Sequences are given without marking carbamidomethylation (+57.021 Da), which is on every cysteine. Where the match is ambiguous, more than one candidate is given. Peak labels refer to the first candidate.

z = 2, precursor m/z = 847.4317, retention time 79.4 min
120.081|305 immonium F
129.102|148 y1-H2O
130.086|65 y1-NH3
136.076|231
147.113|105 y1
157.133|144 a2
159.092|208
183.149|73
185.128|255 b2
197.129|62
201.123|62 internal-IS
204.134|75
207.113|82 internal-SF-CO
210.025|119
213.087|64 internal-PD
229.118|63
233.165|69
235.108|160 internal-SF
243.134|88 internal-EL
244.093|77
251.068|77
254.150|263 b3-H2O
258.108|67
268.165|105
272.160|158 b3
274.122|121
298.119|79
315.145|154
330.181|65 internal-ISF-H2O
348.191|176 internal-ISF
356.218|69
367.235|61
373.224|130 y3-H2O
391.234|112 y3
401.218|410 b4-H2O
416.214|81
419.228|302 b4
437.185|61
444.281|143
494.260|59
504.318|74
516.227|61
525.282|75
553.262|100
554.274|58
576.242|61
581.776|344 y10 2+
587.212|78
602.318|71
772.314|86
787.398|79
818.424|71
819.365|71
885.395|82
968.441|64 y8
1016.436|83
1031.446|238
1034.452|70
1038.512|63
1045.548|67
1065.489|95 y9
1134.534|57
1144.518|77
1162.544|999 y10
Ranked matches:
  AISFIPPDGEFELMK (prob. 0.98)
Error: +3.3 ppm | Intensity explained: 56% | Backbone bonds with an ion: 8 of 14 | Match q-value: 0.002 | Protein: MHD domain-containing protein (PLOB_00026840, A0ABN8NUB8) | Residues: 264-278 | Organism: Porites lobata | Neutral mass: 1692.849 Da
Another precursor seems to contribute: WQPIPDCVDAVLLPDSGVCPDGK [z=3] - y2 204.134, b2 315.145, y4 416.214, b4 525.282, y5 576.242, y8 819.365, y10 1031.446

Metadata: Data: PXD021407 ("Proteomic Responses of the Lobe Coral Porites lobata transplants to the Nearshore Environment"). The sample originates from Porites lobata. The sample: material: coral fragment; extract: host S9 post-mitochondrial protein fraction, tryptic digest. The proteins had been digested by trypsin. Fragmentation was carried out by HCD, with Q Exactive as the instrument.